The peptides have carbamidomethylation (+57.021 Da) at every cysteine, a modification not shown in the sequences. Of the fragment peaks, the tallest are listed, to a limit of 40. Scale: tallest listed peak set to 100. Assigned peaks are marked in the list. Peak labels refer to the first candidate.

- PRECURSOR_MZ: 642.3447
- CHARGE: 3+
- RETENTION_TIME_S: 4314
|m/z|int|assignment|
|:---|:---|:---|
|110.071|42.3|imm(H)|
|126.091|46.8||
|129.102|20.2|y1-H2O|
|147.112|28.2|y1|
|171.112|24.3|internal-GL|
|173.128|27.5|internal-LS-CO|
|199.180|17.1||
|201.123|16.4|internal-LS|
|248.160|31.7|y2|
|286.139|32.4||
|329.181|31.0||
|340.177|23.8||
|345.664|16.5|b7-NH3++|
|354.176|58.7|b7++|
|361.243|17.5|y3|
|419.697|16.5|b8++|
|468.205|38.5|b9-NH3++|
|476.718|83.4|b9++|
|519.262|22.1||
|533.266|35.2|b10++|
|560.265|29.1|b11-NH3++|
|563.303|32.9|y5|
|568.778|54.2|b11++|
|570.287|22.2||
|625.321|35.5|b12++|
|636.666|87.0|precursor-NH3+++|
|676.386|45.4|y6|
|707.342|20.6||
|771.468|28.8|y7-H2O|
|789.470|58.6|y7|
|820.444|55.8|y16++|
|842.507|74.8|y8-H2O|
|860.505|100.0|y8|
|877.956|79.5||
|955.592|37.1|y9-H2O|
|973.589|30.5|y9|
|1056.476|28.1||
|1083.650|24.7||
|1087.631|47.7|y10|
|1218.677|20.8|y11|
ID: (carb)-KNGGLGHMNIALLSDLTK (very strong, 99%)
Modifications: carbamylation on the N-terminus; Elemental formula: C82H141N25O26S; Monoisotopic mass: 1924.0200 Da; Precursor error: -4.0 ppm; Backbone bonds with an ion: 11 of 17; Protein match: Thioredoxin-dependent peroxide reductase, mitochondrial (PRDX3, P30048); Taxon: Homo sapiens; Stretches of unproven order: K1-N2, G3-H7, S14-D15

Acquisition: Organism of origin: Homo sapiens. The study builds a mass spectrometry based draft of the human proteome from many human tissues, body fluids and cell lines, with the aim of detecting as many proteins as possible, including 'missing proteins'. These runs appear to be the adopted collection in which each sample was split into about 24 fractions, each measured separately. Peptides were produced with trypsin as the protease. Ions fragmented via HCD.